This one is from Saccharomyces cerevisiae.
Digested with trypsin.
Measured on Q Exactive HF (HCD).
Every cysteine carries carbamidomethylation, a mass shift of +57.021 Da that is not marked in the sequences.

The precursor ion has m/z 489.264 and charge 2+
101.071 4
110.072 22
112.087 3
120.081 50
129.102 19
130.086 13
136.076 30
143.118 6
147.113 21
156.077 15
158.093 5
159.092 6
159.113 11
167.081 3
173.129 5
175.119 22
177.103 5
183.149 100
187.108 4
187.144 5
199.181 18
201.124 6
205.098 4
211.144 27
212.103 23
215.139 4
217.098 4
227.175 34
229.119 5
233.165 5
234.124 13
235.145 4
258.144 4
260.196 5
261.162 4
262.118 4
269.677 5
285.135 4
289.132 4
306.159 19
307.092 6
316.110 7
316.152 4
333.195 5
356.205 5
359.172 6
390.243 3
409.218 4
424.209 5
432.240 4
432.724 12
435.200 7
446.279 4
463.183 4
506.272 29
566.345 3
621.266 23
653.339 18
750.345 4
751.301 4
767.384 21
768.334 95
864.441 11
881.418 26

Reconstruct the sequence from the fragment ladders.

Precursor at m/z 489.264 and 2+, hence neutral mass 976.513 Da.

y ladder from the C-terminus, baseline water + proton = 19.018:
y1 175.119: +156.101 = R
y3 409.218: +234.099 = a mass that would fit A + Y, or F + S, or H + P
y4 506.272: +97.054 = P
y5 653.339: +147.067 = F
y6 767.384: +114.045 = N
y7 864.441: +97.057 = P
Step from the final y ion to the whole peptide (MH+): 113.08 = L/I

From these steps alone: LPNFP[gap 234.099]R. Leu and Ile weigh the same, so both are written L.

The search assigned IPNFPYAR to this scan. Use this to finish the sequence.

234.099 = YA (calculated 234.100)
The peptide's calculated mass is 976.513 Da.

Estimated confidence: 99%
Peak annotations: 175.119 y1; 409.218 y3; 506.272 y4; 653.339 y5; 767.384 y6; 864.441 y7; 432.724 y7++; 211.144 b2; 158.093 y1-NH3; 424.209 y7-NH3++; 183.149 a2; 359.172 int PNF; 112.087 imm R-NH3; 120.081 imm F; 136.076 imm Y